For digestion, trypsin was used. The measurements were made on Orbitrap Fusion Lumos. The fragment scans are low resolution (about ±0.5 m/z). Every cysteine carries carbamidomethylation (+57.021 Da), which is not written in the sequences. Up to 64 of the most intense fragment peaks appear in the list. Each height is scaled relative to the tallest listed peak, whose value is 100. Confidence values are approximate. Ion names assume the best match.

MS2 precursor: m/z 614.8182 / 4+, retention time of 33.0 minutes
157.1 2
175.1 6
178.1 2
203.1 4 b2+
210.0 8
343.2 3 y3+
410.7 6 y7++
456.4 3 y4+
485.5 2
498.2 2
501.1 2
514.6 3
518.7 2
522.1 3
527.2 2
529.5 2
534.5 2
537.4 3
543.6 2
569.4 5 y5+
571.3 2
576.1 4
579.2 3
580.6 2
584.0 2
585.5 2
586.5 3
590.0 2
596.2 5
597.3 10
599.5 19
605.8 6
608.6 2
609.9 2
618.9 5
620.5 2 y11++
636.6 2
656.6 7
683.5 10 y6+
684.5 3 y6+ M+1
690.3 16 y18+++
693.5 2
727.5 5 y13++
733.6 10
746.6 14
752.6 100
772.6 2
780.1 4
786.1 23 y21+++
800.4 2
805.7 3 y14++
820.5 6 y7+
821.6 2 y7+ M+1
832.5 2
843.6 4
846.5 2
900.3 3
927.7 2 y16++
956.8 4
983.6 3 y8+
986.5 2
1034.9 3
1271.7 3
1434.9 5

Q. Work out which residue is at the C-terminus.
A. Arginine (R).

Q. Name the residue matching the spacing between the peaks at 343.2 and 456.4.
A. They sit 113.2 apart, and that matches leucine or isoleucine (L/I) (residue mass 113.1).

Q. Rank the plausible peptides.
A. TTGETLEDRLTANAYHNILPAR (prob. 0.99)

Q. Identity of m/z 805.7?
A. m/z 805.7, ion y14++, the last 14 residues (RLTANAYHNILPAR), charge 2+.

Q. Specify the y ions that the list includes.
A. y3, y4, y5, y6, y7, y8, y11, y13, y14, y16, y18 and y21.

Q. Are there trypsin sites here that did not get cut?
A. n = 1; after R9.

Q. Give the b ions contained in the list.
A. b2.